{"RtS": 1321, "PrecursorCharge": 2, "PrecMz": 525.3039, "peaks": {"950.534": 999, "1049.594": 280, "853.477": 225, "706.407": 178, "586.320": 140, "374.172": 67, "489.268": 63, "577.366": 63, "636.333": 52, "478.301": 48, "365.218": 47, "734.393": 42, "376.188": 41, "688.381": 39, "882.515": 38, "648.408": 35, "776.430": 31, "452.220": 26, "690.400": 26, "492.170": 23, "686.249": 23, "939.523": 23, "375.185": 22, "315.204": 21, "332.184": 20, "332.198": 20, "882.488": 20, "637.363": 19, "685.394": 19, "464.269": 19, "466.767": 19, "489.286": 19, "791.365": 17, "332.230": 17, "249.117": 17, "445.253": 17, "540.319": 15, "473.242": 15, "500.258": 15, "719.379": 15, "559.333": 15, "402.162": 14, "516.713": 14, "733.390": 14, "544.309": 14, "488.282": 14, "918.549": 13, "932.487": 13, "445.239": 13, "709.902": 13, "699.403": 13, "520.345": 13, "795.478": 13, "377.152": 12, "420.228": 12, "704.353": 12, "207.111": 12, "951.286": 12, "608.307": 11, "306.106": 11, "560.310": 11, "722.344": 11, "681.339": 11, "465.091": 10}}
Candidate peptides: {"VPFEVLFAK": "secure"}
Calculated monoisotopic mass: 1048.5957 Da
Error: -2.4 ppm
Intensity explained: 71%
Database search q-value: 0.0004
From protein: Nucleoside transporter FUN26 (FUN26, P31381)
Species: Saccharomyces cerevisiae
Order not shown by the fragments: F7-K9
Annotation: 332.198 is LFA internal, 365.218 is y3, 374.172 is PFE internal, 376.188 is FEV internal, 466.767 is y8-18^2, 473.242 is b4, 478.301 is y4, 489.268 is FEVL internal, 577.366 is y5, 586.320 is PFEVL internal, 685.394 is b6, 706.407 is y6, 733.390 is PFEVLF internal, 853.477 is y7, 950.534 is y8, 1049.594 is p

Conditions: The sample was sourced from Saccharomyces cerevisiae. Experimental condition: strain: BY4741; material: isolated vacuoles; genotype: wild type; time: stationary phase. Cleavage enzyme: trypsin.